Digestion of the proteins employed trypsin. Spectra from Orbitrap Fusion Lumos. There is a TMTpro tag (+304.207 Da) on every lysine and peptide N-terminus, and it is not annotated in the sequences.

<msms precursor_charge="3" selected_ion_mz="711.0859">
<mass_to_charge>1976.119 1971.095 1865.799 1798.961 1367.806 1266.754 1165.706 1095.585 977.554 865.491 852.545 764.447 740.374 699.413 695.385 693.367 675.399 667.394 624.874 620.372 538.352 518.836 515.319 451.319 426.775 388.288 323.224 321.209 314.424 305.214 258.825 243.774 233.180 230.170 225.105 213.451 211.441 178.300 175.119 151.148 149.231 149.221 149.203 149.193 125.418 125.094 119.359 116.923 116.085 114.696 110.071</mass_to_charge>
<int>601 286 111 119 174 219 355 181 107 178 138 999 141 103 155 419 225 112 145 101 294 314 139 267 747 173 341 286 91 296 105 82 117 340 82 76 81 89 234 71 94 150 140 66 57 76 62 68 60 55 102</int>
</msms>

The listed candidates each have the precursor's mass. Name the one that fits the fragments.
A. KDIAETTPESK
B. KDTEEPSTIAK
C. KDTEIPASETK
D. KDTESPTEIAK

Candidate A.

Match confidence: 99%
Assigned peaks: y1 451.319, y2 538.352, y3 667.394, y4 764.447, y5 865.491, y7 1095.585, b2 852.545, b2^2+ 426.775, b4^2+ 518.836, b5 1165.706, b6 1266.754, b7 1367.806, b6-H2O^2+ 624.874, b7-H2O^2+ 675.399, intact tag 305.214